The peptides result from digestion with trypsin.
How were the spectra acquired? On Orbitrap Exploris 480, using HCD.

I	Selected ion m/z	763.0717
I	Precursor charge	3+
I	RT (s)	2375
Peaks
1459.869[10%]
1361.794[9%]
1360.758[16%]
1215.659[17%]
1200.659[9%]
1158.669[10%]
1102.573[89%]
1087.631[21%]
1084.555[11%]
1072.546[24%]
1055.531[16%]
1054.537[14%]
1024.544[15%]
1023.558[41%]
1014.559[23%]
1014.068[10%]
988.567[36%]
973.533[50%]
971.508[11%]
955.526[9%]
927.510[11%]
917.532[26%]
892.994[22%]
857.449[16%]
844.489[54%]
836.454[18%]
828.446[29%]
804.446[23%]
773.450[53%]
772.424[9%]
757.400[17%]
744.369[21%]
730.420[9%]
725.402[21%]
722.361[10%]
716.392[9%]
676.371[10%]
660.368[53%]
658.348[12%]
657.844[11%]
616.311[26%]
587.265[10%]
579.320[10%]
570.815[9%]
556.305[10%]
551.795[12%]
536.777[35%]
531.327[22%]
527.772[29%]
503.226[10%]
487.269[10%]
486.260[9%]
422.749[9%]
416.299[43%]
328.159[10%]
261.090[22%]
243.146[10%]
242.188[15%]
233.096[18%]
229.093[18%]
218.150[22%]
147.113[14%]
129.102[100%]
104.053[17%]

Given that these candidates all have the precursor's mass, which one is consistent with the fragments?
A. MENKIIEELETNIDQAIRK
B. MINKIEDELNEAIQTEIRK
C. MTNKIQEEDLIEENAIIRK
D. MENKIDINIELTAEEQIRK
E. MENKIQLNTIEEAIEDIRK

E, that is, MENKIQLNTIEEAIEDIRK. Matched ions (b and y): 9 for A, 4 for B, 3 for C, 9 for D and 27 for E.

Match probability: 0.99
Matched peaks: immonium M at 104.053, y1-H2O at 129.102, y1 at 147.113, a2 at 233.096, int(NK) at 243.146, b2 at 261.090, y3 at 416.299, y7²⁺ at 422.749, b8²⁺ at 486.260, y8²⁺ at 487.269, b4 at 503.226, b9-H2O²⁺ at 527.772, y4 at 531.327, b9²⁺ at 536.777, y9²⁺ at 551.795, b5 at 616.311, b11²⁺ at 657.844, b11²⁺ iso1 at 658.348, y5 at 660.368, b12²⁺ at 722.361, b6 at 744.369, parent-NH3³⁺ at 757.400, y13²⁺ at 772.424, y6 at 773.450, y14²⁺ at 836.454, y7 at 844.489, b7 at 857.449, y15²⁺ at 892.994, y8-H2O at 955.526, b8 at 971.508, y8 at 973.533, y17²⁺ at 1014.068, b9-H2O at 1054.537, b9-NH3 at 1055.531, b9 at 1072.546, y9-H2O at 1084.555, y9 at 1102.573, y10 at 1215.659
Apparently also in the isolation window: LKGEETAVVTTAVALTKDLEAK/3 at m/z 763.10, with y2 at 218.150, b2 at 242.188, y7 at 804.446, b8 at 828.446, y8 at 917.532, b9 at 927.510, y9 at 988.567, y10 at 1087.631, y11 at 1158.669